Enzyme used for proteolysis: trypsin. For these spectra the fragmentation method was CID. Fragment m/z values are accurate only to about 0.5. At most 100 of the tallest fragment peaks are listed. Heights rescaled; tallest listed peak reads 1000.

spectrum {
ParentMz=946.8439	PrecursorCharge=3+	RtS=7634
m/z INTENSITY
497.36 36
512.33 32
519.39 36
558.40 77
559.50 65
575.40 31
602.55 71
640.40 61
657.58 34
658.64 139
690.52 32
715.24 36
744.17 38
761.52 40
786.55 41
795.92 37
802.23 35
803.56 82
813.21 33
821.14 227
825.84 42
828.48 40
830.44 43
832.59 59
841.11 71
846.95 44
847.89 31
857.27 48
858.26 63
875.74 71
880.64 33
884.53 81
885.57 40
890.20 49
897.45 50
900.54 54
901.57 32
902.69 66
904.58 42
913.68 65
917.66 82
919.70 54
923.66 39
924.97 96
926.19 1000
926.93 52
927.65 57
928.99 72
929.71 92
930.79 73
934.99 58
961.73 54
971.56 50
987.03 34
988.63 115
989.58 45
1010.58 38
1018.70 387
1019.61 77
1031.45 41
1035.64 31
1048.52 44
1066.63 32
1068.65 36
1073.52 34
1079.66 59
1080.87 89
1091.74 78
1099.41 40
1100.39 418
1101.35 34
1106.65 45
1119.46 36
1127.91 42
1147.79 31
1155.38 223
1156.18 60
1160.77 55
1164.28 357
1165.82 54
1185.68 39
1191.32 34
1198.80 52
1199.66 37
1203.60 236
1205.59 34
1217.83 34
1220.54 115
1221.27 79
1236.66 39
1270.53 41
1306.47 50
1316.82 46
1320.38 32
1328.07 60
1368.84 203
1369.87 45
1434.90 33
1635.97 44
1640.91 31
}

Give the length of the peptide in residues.
Number of residues: 25.

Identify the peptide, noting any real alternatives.
1) ALDVIQYNAPLPNILPESEIIENHK(+8) (confidence 99%)

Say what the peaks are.
926.19 = y16²⁺; 1100.39 = y19²⁺; 1018.70 = y18²⁺; 1164.28 = y20²⁺; 1203.60 = y10; 821.14 = y14²⁺; 1155.38 = y20-H2O²⁺; 988.63 = b9; 1220.54 = y21²⁺; 803.56 = b7; 917.66 = b8; 640.40 = b6; 1198.80 = b11; 1316.82 = y11; 989.58 = b9 iso1; 1106.65 = y9; 1635.97 = b15; 761.52 = y6; 1199.66 = b11 iso1; 512.33 = b5; 1640.91 = y14

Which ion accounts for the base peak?
m/z 926.19 is due to y16²⁺, that is, the last 16 residues (PLPNILPESEIIENHK), charge 2+.

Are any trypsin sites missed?
No missed cleavages.